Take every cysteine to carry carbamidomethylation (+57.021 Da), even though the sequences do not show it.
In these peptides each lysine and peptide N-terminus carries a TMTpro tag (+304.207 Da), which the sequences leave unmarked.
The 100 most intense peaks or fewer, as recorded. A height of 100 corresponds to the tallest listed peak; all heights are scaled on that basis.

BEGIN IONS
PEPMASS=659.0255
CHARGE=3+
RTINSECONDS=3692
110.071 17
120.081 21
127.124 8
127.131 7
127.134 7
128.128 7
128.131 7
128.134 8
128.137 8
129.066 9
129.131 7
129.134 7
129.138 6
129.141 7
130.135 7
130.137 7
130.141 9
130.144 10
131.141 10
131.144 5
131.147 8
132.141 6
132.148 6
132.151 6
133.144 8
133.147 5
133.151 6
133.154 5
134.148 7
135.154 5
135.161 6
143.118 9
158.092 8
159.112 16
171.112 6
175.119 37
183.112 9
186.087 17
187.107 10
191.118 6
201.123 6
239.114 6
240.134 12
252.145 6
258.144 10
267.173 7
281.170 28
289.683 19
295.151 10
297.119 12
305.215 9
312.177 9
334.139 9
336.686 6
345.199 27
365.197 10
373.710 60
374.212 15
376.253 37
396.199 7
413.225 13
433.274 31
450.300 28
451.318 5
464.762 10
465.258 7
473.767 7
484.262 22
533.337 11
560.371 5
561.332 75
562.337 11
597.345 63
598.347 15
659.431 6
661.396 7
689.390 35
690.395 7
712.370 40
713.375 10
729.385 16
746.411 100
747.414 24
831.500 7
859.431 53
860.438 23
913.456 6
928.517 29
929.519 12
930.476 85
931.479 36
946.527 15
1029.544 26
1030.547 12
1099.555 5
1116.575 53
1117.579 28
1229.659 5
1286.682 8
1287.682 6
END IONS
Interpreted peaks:
y1: 175.119
y2: 312.177
y3: 413.225
y4: 484.262
y5: 597.345
y6: 712.370
y7: 859.431
y8: 930.476
y9: 1029.544
y10: 1116.575
y11: 1229.659
y12: 1286.682
b1: 376.253
b2: 433.274
b3: 561.332
b4: 689.390
b5: 746.411
b7: 946.527
y1-NH3: 158.092
y2-NH3: 295.151
y3-NH3: 396.199
y8-NH3: 913.456
y10-NH3: 1099.555
b5-NH3: 729.385
b7-H2O: 928.517
a3: 533.337
a4: 661.396
internal GL-CO: 143.118
internal SV-CO: 159.112
internal GL: 171.112
internal LS-H2O: 183.112
internal GQ: 186.087
internal SV: 187.107
internal LS: 201.123
internal TH: 239.114
internal GLS-H2O: 240.134
internal GLS: 258.144
internal AFD: 334.139
imm(H): 110.071
imm(F): 120.081
intact tag: 305.215
reporter ion: 127.124
reporter ion: 127.131
reporter ion: 127.134
reporter ion: 128.128
reporter ion: 128.131
reporter ion: 128.134
reporter ion: 128.137
reporter ion: 129.131
reporter ion: 129.134
reporter ion: 129.138
reporter ion: 129.141
reporter ion: 130.135
reporter ion: 130.137
reporter ion: 130.141
reporter ion: 130.144
reporter ion: 131.141
reporter ion: 131.144
reporter ion: 131.147
reporter ion: 132.141
reporter ion: 132.148
reporter ion: 132.151
reporter ion: 133.144
reporter ion: 133.147
reporter ion: 133.151
reporter ion: 133.154
reporter ion: 134.148
reporter ion: 135.154
reporter ion: 135.161
b3 M+1: 562.337
y5 M+1: 598.347
b4 M+1: 690.395
y6 M+1: 713.375
b5 M+1: 747.414
y7 M+1: 860.438
b7-H2O M+1: 929.519
y8 M+1: 931.479
y9 M+1: 1030.547
y10 M+1: 1117.579
y12 M+1: 1287.682
What it could be:
#1 AGQQGLSVAFDLATHR | 0.99
Mods: only the fixed ones | Calculated monoisotopic mass: 1974.0608 Da | Precursor mass error: -3.1 ppm | Matched intensity: 83% | Precursor neutral mass: 1974.055 Da | Residues the ladder does not order: none

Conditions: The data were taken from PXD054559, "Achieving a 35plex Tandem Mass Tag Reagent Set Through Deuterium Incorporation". Sample organism: Homo sapiens. The sample: material: cells. Enzymatic digestion was performed using trypsin. Dissociation method: HCD.